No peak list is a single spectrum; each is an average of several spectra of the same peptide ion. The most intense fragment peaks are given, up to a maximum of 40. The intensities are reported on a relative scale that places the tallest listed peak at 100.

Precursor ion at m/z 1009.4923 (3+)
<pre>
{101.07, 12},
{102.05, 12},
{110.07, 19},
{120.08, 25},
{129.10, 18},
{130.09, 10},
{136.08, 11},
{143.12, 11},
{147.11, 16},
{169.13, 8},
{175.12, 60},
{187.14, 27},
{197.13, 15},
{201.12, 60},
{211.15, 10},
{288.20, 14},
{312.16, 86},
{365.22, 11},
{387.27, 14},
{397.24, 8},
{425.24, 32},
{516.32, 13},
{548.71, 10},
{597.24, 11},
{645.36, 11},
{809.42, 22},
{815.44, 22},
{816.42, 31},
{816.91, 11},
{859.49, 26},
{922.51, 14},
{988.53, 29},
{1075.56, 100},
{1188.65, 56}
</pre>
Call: M[+15.9949]SNQFGDTRIDDDLTLLSETLEEVLR
Confidence: 0.90
Elemental formula: C127H208N34O49S; Calculated monoisotopic mass: 3025.4550 Da; Protein: Protein ElaB (elaB, P0AEH5); Residues: 1-26; Protein's organism: Escherichia coli
Assigned peaks: 101.07 -> Imm-Q, 102.05 -> Imm-E, 120.08 -> Imm-F, 175.12 -> y1, 201.12 -> int(LS), 288.20 -> y2, 387.27 -> y3, 516.32 -> y4, 645.36 -> y5, 859.49 -> y7, 988.53 -> y8, 1075.56 -> y9, 1188.65 -> y10

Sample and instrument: Material from Escherichia coli was analysed. The method of fragmentation was HCD.